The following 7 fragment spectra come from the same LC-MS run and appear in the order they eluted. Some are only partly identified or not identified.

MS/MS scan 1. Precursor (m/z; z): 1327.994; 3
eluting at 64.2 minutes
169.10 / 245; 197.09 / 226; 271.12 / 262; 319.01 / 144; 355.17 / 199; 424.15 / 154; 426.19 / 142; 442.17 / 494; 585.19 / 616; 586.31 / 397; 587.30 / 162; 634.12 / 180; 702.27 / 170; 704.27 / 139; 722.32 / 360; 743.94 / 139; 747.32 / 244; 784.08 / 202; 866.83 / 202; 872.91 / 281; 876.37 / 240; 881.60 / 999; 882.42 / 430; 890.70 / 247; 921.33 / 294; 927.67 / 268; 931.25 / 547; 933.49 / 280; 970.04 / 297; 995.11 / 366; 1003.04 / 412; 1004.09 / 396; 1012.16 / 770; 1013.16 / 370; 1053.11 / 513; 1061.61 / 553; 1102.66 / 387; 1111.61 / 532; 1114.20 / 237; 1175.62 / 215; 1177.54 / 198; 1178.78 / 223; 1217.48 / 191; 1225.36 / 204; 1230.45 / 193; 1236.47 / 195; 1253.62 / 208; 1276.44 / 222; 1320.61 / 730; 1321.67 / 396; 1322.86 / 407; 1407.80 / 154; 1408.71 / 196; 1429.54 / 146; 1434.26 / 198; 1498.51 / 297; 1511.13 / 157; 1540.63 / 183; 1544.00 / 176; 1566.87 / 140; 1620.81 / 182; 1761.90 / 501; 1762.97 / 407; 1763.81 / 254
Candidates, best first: {"NRGTGFNQNNGTGSENFGLGVVPVSASPSSVEVHPVLEK": "60%"}
Peaks accounted for:
169.10 / 245 "n/a"; 197.09 / 226 "n/a"; 271.12 / 262 "b2"; 319.01 / 144 "n/a"; 355.17 / 199 "n/a"; 424.15 / 154 "n/a"; 426.19 / 142 "n/a"; 442.17 / 494 "n/a"; 585.19 / 616 "y5"; 586.31 / 397 "n/a"; 587.30 / 162 "n/a"; 634.12 / 180 "n/a"; 702.27 / 170 "n/a"; 704.27 / 139 "y6-18 or y13^2"; 722.32 / 360 "y6"; 743.94 / 139 "n/a"; 747.32 / 244 "b7"; 784.08 / 202 "n/a"; 866.83 / 202 "n/a"; 872.91 / 281 "n/a"; 876.37 / 240 "n/a"; 881.60 / 999 "y17^2"; 882.42 / 430 "n/a"; 890.70 / 247 "n/a"; 921.33 / 294 "n/a"; 927.67 / 268 "n/a"; 931.25 / 547 "y18^2"; 933.49 / 280 "y8-17"; 970.04 / 297 "n/a"; 995.11 / 366 "n/a"; 1003.04 / 412 "b20-18^2"; 1004.09 / 396 "n/a"; 1012.16 / 770 "b20^2"; 1013.16 / 370 "n/a"; 1053.11 / 513 "n/a"; 1061.61 / 553 "b21^2"; 1102.66 / 387 "n/a"; 1111.61 / 532 "n/a"; 1114.20 / 237 "n/a"; 1175.62 / 215 "n/a"; 1177.54 / 198 "n/a"; 1178.78 / 223 "n/a"; 1217.48 / 191 "n/a"; 1225.36 / 204 "n/a"; 1230.45 / 193 "n/a"; 1236.47 / 195 "b37^3"; 1253.62 / 208 "n/a"; 1276.44 / 222 "n/a"; 1320.61 / 730 "y12"; 1321.67 / 396 "y12 M+1"; 1322.86 / 407 "n/a"; 1407.80 / 154 "y13"; 1408.71 / 196 "n/a"; 1429.54 / 146 "n/a"; 1434.26 / 198 "n/a"; 1498.51 / 297 "n/a"; 1511.13 / 157 "n/a"; 1540.63 / 183 "n/a"; 1544.00 / 176 "n/a"; 1566.87 / 140 "n/a"; 1620.81 / 182 "n/a"; 1761.90 / 501 "y17"; 1762.97 / 407 "y17 M+1"; 1763.81 / 254 "n/a"

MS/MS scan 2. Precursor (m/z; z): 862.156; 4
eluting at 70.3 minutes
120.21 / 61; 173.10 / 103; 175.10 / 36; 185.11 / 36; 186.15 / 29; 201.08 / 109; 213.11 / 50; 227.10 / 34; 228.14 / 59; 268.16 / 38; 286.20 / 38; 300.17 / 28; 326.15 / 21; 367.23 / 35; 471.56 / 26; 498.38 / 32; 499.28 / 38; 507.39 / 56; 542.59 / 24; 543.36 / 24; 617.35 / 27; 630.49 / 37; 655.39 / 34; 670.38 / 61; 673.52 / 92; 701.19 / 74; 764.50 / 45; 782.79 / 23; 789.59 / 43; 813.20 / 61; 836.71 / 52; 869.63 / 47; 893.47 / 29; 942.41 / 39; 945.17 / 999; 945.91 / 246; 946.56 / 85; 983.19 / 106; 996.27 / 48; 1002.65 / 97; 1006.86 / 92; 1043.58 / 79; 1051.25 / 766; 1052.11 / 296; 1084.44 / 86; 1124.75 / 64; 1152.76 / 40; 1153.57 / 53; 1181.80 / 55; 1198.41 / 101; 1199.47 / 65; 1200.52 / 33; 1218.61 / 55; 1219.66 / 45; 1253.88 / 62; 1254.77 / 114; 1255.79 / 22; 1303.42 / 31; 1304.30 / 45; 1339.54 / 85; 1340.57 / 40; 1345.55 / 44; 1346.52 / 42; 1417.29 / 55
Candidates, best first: {"TVTHMQDEAANFPDPVDRAAQEEEFSLELR": "90%"}
Peaks accounted for:
120.21 / 61 "F immonium"; 173.10 / 103 "a2"; 175.10 / 36 "y1"; 185.11 / 36 "n/a"; 186.15 / 29 "n/a"; 201.08 / 109 "b2"; 213.11 / 50 "n/a"; 227.10 / 34 "n/a"; 228.14 / 59 "n/a"; 268.16 / 38 "n/a"; 286.20 / 38 "n/a"; 300.17 / 28 "n/a"; 326.15 / 21 "n/a"; 367.23 / 35 "n/a"; 471.56 / 26 "n/a"; 498.38 / 32 "n/a"; 499.28 / 38 "n/a"; 507.39 / 56 "b9^2"; 542.59 / 24 "n/a"; 543.36 / 24 "n/a"; 617.35 / 27 "y5"; 630.49 / 37 "n/a"; 655.39 / 34 "n/a"; 670.38 / 61 "n/a"; 673.52 / 92 "b12^2"; 701.19 / 74 "n/a"; 764.50 / 45 "y6"; 782.79 / 23 "n/a"; 789.59 / 43 "n/a"; 813.20 / 61 "b7"; 836.71 / 52 "n/a"; 869.63 / 47 "n/a"; 893.47 / 29 "y7"; 942.41 / 39 "b8"; 945.17 / 999 "y16^2"; 945.91 / 246 "n/a"; 946.56 / 85 "n/a"; 983.19 / 106 "n/a"; 996.27 / 48 "b9-17"; 1002.65 / 97 "y17^2"; 1006.86 / 92 "n/a"; 1043.58 / 79 "n/a"; 1051.25 / 766 "y18^2"; 1052.11 / 296 "n/a"; 1084.44 / 86 "b10"; 1124.75 / 64 "y19^2"; 1152.76 / 40 "n/a"; 1153.57 / 53 "n/a"; 1181.80 / 55 "y20^2"; 1198.41 / 101 "b11"; 1199.47 / 65 "b11 M+1"; 1200.52 / 33 "n/a"; 1218.61 / 55 "n/a"; 1219.66 / 45 "n/a"; 1253.88 / 62 "n/a"; 1254.77 / 114 "n/a"; 1255.79 / 22 "n/a"; 1303.42 / 31 "n/a"; 1304.30 / 45 "n/a"; 1339.54 / 85 "n/a"; 1340.57 / 40 "n/a"; 1345.55 / 44 "b12"; 1346.52 / 42 "b12 M+1"; 1417.29 / 55 "n/a"

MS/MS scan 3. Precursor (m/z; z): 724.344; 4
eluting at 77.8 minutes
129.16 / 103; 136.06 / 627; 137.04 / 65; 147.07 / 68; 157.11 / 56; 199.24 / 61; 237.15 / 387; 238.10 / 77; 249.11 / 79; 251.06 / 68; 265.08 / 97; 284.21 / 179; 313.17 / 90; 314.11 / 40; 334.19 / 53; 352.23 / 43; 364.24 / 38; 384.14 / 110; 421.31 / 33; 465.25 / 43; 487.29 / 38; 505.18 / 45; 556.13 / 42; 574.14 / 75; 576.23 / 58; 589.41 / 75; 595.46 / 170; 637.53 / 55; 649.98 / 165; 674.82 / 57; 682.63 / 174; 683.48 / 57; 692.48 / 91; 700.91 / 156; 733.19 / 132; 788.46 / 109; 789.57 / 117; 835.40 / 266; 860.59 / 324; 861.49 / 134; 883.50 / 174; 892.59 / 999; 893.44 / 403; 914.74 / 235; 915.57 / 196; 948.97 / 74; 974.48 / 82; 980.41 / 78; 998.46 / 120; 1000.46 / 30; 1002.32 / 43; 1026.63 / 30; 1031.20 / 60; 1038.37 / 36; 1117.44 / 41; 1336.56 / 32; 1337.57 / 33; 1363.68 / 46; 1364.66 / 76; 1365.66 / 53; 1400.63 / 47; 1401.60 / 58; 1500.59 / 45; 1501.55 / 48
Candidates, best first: {"QEYTSLLYIPSQAPWDM(ox)WNRDHK": "90%"}
Peaks accounted for:
129.16 / 103 "y1-18"; 136.06 / 627 "Y immonium"; 137.04 / 65 "n/a"; 147.07 / 68 "y1"; 157.11 / 56 "n/a"; 199.24 / 61 "n/a"; 237.15 / 387 "n/a"; 238.10 / 77 "n/a"; 249.11 / 79 "n/a"; 251.06 / 68 "n/a"; 265.08 / 97 "n/a"; 284.21 / 179 "y2"; 313.17 / 90 "n/a"; 314.11 / 40 "n/a"; 334.19 / 53 "n/a"; 352.23 / 43 "n/a"; 364.24 / 38 "n/a"; 384.14 / 110 "n/a"; 421.31 / 33 "b3"; 465.25 / 43 "n/a"; 487.29 / 38 "n/a"; 505.18 / 45 "b4-17"; 556.13 / 42 "n/a"; 574.14 / 75 "n/a"; 576.23 / 58 "n/a"; 589.41 / 75 "n/a"; 595.46 / 170 "y14^3"; 637.53 / 55 "n/a"; 649.98 / 165 "n/a"; 674.82 / 57 "n/a"; 682.63 / 174 "n/a"; 683.48 / 57 "n/a"; 692.48 / 91 "n/a"; 700.91 / 156 "y10^2"; 733.19 / 132 "n/a"; 788.46 / 109 "n/a"; 789.57 / 117 "n/a"; 835.40 / 266 "b7"; 860.59 / 324 "n/a"; 861.49 / 134 "n/a"; 883.50 / 174 "y14-18^2"; 892.59 / 999 "y14^2"; 893.44 / 403 "n/a"; 914.74 / 235 "n/a"; 915.57 / 196 "n/a"; 948.97 / 74 "y15^2"; 974.48 / 82 "n/a"; 980.41 / 78 "b8-18"; 998.46 / 120 "b8"; 1000.46 / 30 "n/a"; 1002.32 / 43 "y7"; 1026.63 / 30 "n/a"; 1031.20 / 60 "n/a"; 1038.37 / 36 "n/a"; 1117.44 / 41 "y8"; 1336.56 / 32 "n/a"; 1337.57 / 33 "n/a"; 1363.68 / 46 "n/a"; 1364.66 / 76 "n/a"; 1365.66 / 53 "n/a"; 1400.63 / 47 "y10"; 1401.60 / 58 "n/a"; 1500.59 / 45 "n/a"; 1501.55 / 48 "n/a"

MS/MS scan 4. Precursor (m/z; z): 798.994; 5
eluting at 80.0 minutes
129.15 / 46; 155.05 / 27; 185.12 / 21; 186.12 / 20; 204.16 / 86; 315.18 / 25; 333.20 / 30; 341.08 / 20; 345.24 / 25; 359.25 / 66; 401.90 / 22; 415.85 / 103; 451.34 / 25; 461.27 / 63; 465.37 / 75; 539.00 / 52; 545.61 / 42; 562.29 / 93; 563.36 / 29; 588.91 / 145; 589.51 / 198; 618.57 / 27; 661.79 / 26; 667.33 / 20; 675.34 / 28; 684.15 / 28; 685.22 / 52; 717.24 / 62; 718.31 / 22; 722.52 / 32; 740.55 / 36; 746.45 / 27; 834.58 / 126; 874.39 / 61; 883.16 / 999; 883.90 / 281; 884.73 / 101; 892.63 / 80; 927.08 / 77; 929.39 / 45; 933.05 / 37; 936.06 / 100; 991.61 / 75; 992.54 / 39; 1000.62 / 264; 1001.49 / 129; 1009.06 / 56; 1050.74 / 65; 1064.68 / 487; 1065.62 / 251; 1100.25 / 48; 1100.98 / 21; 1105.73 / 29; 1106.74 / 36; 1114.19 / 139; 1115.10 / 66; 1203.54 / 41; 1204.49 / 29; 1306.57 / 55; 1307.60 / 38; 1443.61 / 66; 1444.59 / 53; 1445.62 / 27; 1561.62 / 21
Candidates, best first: {"MRHYEIVFMVHPDQSEQVPGMIERYTAAITGAEGK": "99%"}
Peaks accounted for:
129.15 / 46 "y1-18"; 155.05 / 27 "n/a"; 185.12 / 21 "n/a"; 186.12 / 20 "n/a"; 204.16 / 86 "y2"; 315.18 / 25 "y3-18"; 333.20 / 30 "y3"; 341.08 / 20 "n/a"; 345.24 / 25 "n/a"; 359.25 / 66 "b5^2"; 401.90 / 22 "n/a"; 415.85 / 103 "b6^2"; 451.34 / 25 "n/a"; 461.27 / 63 "y5"; 465.37 / 75 "b7^2"; 539.00 / 52 "n/a"; 545.61 / 42 "n/a"; 562.29 / 93 "y6"; 563.36 / 29 "y6 M+1"; 588.91 / 145 "y17^3"; 589.51 / 198 "n/a"; 618.57 / 27 "n/a"; 661.79 / 26 "n/a"; 667.33 / 20 "n/a"; 675.34 / 28 "y7"; 684.15 / 28 "n/a"; 685.22 / 52 "n/a"; 717.24 / 62 "b5"; 718.31 / 22 "b5 M+1"; 722.52 / 32 "b11^2"; 740.55 / 36 "y14^2"; 746.45 / 27 "y8"; 834.58 / 126 "y16^2"; 874.39 / 61 "n/a"; 883.16 / 999 "y17^2"; 883.90 / 281 "n/a"; 884.73 / 101 "n/a"; 892.63 / 80 "b14^2"; 927.08 / 77 "n/a"; 929.39 / 45 "b7"; 933.05 / 37 "n/a"; 936.06 / 100 "b15^2"; 991.61 / 75 "n/a"; 992.54 / 39 "n/a"; 1000.62 / 264 "b16^2"; 1001.49 / 129 "n/a"; 1009.06 / 56 "n/a"; 1050.74 / 65 "n/a"; 1064.68 / 487 "b17^2"; 1065.62 / 251 "n/a"; 1100.25 / 48 "n/a"; 1100.98 / 21 "n/a"; 1105.73 / 29 "n/a"; 1106.74 / 36 "n/a"; 1114.19 / 139 "b18^2"; 1115.10 / 66 "n/a"; 1203.54 / 41 "n/a"; 1204.49 / 29 "n/a"; 1306.57 / 55 "b10"; 1307.60 / 38 "b10 M+1"; 1443.61 / 66 "b11"; 1444.59 / 53 "b11 M+1"; 1445.62 / 27 "n/a"; 1561.62 / 21 "n/a"

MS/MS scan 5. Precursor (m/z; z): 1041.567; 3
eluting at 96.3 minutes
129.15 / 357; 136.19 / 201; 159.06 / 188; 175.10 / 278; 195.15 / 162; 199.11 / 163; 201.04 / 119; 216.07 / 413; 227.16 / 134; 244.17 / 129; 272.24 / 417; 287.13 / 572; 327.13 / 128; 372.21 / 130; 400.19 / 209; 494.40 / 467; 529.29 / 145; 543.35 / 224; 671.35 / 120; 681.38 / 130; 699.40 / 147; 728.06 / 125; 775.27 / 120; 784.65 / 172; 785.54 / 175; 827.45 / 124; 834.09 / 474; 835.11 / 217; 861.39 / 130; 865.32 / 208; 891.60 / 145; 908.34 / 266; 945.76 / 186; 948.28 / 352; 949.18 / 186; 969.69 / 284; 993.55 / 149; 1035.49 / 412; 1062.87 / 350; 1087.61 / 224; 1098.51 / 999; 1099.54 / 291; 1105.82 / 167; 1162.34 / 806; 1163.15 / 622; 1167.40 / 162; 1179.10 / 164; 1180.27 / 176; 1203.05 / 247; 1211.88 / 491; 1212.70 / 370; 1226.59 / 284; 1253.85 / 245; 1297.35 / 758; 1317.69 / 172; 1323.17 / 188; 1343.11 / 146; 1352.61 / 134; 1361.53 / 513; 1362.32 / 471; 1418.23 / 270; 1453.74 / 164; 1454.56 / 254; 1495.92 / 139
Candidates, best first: {"SQAIEGLVKANDIDVPSALIDSEVDVLRR": "90%"}
Peaks accounted for:
129.15 / 357 "n/a"; 136.19 / 201 "n/a"; 159.06 / 188 "n/a"; 175.10 / 278 "y1"; 195.15 / 162 "n/a"; 199.11 / 163 "b2-17"; 201.04 / 119 "n/a"; 216.07 / 413 "b2"; 227.16 / 134 "n/a"; 244.17 / 129 "n/a"; 272.24 / 417 "y4^2"; 287.13 / 572 "b3"; 327.13 / 128 "n/a"; 372.21 / 130 "a4"; 400.19 / 209 "b4"; 494.40 / 467 "n/a"; 529.29 / 145 "b5"; 543.35 / 224 "y4"; 671.35 / 120 "a7 or y18^3"; 681.38 / 130 "b7-18"; 699.40 / 147 "b7"; 728.06 / 125 "b14^2"; 775.27 / 120 "n/a"; 784.65 / 172 "n/a"; 785.54 / 175 "y14^2"; 827.45 / 124 "n/a"; 834.09 / 474 "n/a"; 835.11 / 217 "n/a"; 861.39 / 130 "n/a"; 865.32 / 208 "n/a"; 891.60 / 145 "n/a"; 908.34 / 266 "n/a"; 945.76 / 186 "n/a"; 948.28 / 352 "n/a"; 949.18 / 186 "n/a"; 969.69 / 284 "n/a"; 993.55 / 149 "n/a"; 1035.49 / 412 "prec-18^3"; 1062.87 / 350 "n/a"; 1087.61 / 224 "n/a"; 1098.51 / 999 "n/a"; 1099.54 / 291 "n/a"; 1105.82 / 167 "n/a"; 1162.34 / 806 "n/a"; 1163.15 / 622 "n/a"; 1167.40 / 162 "n/a"; 1179.10 / 164 "n/a"; 1180.27 / 176 "n/a"; 1203.05 / 247 "n/a"; 1211.88 / 491 "n/a"; 1212.70 / 370 "n/a"; 1226.59 / 284 "b12"; 1253.85 / 245 "n/a"; 1297.35 / 758 "n/a"; 1317.69 / 172 "n/a"; 1323.17 / 188 "n/a"; 1343.11 / 146 "n/a"; 1352.61 / 134 "n/a"; 1361.53 / 513 "n/a"; 1362.32 / 471 "n/a"; 1418.23 / 270 "n/a"; 1453.74 / 164 "n/a"; 1454.56 / 254 "y27^2"; 1495.92 / 139 "n/a"

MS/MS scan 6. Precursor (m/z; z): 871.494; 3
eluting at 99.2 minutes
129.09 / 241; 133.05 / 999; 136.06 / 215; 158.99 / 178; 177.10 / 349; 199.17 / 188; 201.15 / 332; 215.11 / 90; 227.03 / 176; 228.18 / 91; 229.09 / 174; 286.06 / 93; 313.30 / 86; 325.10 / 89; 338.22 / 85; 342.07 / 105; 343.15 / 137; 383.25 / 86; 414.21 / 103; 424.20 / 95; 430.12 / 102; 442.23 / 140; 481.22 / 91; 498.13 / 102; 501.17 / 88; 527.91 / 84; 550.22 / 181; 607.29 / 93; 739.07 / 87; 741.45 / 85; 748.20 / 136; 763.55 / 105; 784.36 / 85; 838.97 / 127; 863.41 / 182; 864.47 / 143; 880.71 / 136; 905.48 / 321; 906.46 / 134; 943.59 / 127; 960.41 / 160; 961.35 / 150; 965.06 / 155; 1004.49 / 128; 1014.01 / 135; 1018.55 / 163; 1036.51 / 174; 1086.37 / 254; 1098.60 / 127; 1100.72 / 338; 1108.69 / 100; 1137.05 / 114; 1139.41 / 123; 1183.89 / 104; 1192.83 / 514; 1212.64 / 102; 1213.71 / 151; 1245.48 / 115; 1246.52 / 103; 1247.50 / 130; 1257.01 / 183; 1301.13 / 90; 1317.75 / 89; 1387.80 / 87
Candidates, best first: {"VEGGVVDLNTLKAANIIGIQIEFAK": "99%"}
Peaks accounted for:
129.09 / 241 "y1-18"; 133.05 / 999 "n/a"; 136.06 / 215 "n/a"; 158.99 / 178 "n/a"; 177.10 / 349 "n/a"; 199.17 / 188 "n/a"; 201.15 / 332 "a2"; 215.11 / 90 "n/a"; 227.03 / 176 "n/a"; 228.18 / 91 "n/a"; 229.09 / 174 "b2"; 286.06 / 93 "b3"; 313.30 / 86 "n/a"; 325.10 / 89 "b4-18"; 338.22 / 85 "n/a"; 342.07 / 105 "n/a"; 343.15 / 137 "b4"; 383.25 / 86 "n/a"; 414.21 / 103 "a5"; 424.20 / 95 "b5-18"; 430.12 / 102 "n/a"; 442.23 / 140 "b5"; 481.22 / 91 "n/a"; 498.13 / 102 "n/a"; 501.17 / 88 "n/a"; 527.91 / 84 "n/a"; 550.22 / 181 "n/a"; 607.29 / 93 "y5"; 739.07 / 87 "n/a"; 741.45 / 85 "b15^2"; 748.20 / 136 "n/a"; 763.55 / 105 "n/a"; 784.36 / 85 "n/a"; 838.97 / 127 "n/a"; 863.41 / 182 "n/a"; 864.47 / 143 "n/a"; 880.71 / 136 "n/a"; 905.48 / 321 "y8"; 906.46 / 134 "y8 M+1"; 943.59 / 127 "n/a"; 960.41 / 160 "n/a"; 961.35 / 150 "n/a"; 965.06 / 155 "n/a"; 1004.49 / 128 "n/a"; 1014.01 / 135 "n/a"; 1018.55 / 163 "y9"; 1036.51 / 174 "y19^2"; 1086.37 / 254 "y20^2"; 1098.60 / 127 "n/a"; 1100.72 / 338 "n/a"; 1108.69 / 100 "n/a"; 1137.05 / 114 "n/a"; 1139.41 / 123 "n/a"; 1183.89 / 104 "n/a"; 1192.83 / 514 "y23^2"; 1212.64 / 102 "n/a"; 1213.71 / 151 "n/a"; 1245.48 / 115 "n/a"; 1246.52 / 103 "n/a"; 1247.50 / 130 "n/a"; 1257.01 / 183 "n/a"; 1301.13 / 90 "n/a"; 1317.75 / 89 "n/a"; 1387.80 / 87 "y13"

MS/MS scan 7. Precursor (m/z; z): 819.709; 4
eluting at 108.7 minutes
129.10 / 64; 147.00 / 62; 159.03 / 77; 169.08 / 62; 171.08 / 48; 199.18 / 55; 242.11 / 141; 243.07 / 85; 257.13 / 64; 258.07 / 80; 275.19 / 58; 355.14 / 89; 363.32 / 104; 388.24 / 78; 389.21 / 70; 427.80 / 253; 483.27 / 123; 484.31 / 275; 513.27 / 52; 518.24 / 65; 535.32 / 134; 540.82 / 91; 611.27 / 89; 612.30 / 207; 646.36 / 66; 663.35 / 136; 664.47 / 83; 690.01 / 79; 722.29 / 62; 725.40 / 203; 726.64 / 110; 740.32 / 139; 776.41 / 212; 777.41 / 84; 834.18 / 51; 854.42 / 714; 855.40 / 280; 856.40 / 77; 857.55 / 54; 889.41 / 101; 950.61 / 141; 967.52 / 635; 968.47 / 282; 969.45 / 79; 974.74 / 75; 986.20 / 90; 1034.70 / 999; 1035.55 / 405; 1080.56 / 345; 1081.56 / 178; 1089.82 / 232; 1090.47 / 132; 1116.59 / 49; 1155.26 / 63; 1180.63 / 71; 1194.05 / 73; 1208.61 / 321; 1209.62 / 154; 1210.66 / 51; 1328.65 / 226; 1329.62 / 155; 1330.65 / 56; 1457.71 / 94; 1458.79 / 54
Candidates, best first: {"RLNEVIELLQPAWQKEPDLNLLQFLQK": "99%"}
Peaks accounted for:
129.10 / 64 "n/a"; 147.00 / 62 "y1"; 159.03 / 77 "W immonium"; 169.08 / 62 "n/a"; 171.08 / 48 "n/a"; 199.18 / 55 "n/a"; 242.11 / 141 "a2"; 243.07 / 85 "n/a"; 257.13 / 64 "n/a"; 258.07 / 80 "y2-17"; 275.19 / 58 "y2"; 355.14 / 89 "n/a"; 363.32 / 104 "b6^2"; 388.24 / 78 "y3"; 389.21 / 70 "n/a"; 427.80 / 253 "b7^2"; 483.27 / 123 "n/a"; 484.31 / 275 "b8^2"; 513.27 / 52 "b4"; 518.24 / 65 "y4-17"; 535.32 / 134 "y4"; 540.82 / 91 "b9^2"; 611.27 / 89 "n/a"; 612.30 / 207 "b5"; 646.36 / 66 "y5-17"; 663.35 / 136 "y5"; 664.47 / 83 "n/a"; 690.01 / 79 "y17^3"; 722.29 / 62 "n/a"; 725.40 / 203 "b6"; 726.64 / 110 "n/a"; 740.32 / 139 "n/a"; 776.41 / 212 "y6"; 777.41 / 84 "y6 M+1"; 834.18 / 51 "n/a"; 854.42 / 714 "b7"; 855.40 / 280 "b7 M+1"; 856.40 / 77 "n/a"; 857.55 / 54 "n/a"; 889.41 / 101 "y7"; 950.61 / 141 "y15^2"; 967.52 / 635 "b8"; 968.47 / 282 "b8 M+1"; 969.45 / 79 "n/a"; 974.74 / 75 "b16^2"; 986.20 / 90 "y16^2"; 1034.70 / 999 "y17^2"; 1035.55 / 405 "n/a"; 1080.56 / 345 "b9 or b18^2"; 1081.56 / 178 "n/a"; 1089.82 / 232 "n/a"; 1090.47 / 132 "n/a"; 1116.59 / 49 "y9"; 1155.26 / 63 "y19^2"; 1180.63 / 71 "a10"; 1194.05 / 73 "b20^2"; 1208.61 / 321 "b10"; 1209.62 / 154 "b10 M+1"; 1210.66 / 51 "n/a"; 1328.65 / 226 "y11"; 1329.62 / 155 "y11 M+1"; 1330.65 / 56 "n/a"; 1457.71 / 94 "y12"; 1458.79 / 54 "y12 M+1"

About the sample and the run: The proteins had been digested by trypsin. Spectra were acquired by HCD fragmentation; the instrument was Orbitrap Fusion. Fragments were measured at unit resolution, so match them within 0.5 m/z.